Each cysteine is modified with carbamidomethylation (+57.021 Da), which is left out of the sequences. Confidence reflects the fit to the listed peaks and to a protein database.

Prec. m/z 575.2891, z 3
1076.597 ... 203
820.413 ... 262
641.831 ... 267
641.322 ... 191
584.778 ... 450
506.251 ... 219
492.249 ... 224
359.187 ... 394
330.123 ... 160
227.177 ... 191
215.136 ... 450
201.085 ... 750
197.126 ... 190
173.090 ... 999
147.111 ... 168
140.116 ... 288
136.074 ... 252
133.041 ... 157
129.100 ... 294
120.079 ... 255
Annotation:
120.079	immonium F
129.100	y1-H2O
136.074	immonium Y
147.111	y1
173.090	a2
201.085	b2
330.123	b3
359.187	y3
492.249	y8++
506.251	y4
584.778	y10++
641.322	y11++
820.413	y7
Peptide call: AEEILGQYADKFPDK 99%
Modified residues: none
Mass error: -0.6 ppm
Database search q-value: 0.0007

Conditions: Proteins were proteolysed with trypsin. The spectra come from Orbitrap Exploris 480, and fragmentation was by HCD.